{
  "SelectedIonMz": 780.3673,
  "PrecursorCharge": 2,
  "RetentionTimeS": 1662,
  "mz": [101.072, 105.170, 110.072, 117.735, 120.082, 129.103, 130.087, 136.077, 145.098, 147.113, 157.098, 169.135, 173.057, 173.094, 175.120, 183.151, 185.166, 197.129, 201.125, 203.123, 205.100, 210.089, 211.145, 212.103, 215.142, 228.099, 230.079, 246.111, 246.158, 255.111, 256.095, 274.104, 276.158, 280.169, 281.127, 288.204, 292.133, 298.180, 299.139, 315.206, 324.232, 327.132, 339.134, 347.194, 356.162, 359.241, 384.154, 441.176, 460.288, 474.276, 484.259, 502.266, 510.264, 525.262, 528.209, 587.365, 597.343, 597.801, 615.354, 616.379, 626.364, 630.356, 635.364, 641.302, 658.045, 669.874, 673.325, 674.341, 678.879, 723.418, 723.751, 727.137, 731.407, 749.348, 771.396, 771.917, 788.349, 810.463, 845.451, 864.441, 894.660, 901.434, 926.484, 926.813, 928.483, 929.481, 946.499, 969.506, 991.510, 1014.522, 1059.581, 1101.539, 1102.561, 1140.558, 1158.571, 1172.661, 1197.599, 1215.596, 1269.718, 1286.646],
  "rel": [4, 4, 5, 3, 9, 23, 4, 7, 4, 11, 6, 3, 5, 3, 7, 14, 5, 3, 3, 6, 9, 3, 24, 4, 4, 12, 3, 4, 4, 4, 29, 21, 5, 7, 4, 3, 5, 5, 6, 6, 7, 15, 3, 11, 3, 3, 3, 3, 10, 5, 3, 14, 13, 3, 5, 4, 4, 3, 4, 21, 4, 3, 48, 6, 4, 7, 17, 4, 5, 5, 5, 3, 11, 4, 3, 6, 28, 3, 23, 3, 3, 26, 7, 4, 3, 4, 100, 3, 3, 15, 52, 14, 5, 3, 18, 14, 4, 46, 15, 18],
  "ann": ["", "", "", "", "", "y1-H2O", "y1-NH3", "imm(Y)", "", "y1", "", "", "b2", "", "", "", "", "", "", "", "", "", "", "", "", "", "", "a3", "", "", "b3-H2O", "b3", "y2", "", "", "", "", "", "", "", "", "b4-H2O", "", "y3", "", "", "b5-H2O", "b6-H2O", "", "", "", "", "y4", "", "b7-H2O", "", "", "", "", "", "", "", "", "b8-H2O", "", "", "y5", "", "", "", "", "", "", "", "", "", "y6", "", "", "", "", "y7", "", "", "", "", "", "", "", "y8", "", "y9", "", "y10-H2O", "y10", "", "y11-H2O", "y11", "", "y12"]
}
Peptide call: DGTAGGSLIDYYAEK (prob. 0.99)
Molecular formula: C68H102N16O26; Monoisotopic mass: 1558.7151 Da; Cleavages seen: 13 of 14; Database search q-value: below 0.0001; Species: Acididesulfobacillus acetoxydans; Measured neutral mass: 1558.720 Da; Order not fixed by the main ion series: D1-G2
Probable second peptide in the scan: FGSPLITNDGVTIAR/2 at m/z 780.93, with y1 175.12, b2 205.10, y2 246.16, b3 292.13, y3 359.24, y4 460.29, b5 502.27, b6 615.35, y6 616.38, y7 731.41, y8 845.45, y9 946.50, y10 1059.58, y12 1269.72

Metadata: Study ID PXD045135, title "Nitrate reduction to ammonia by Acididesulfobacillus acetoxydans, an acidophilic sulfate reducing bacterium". Species: Acididesulfobacillus acetoxydans. Conditions of this sample: strain: DSM 29876; material: cells; medium: anoxic basal medium with glycerol and yeast extract; time: mid-exponential phase; treatment: nitrate as electron acceptor (20 mM nitrate). The proteins were cleaved with trypsin. Tandem mass spectra were obtained on Orbitrap Exploris 480 by means of HCD fragmentation.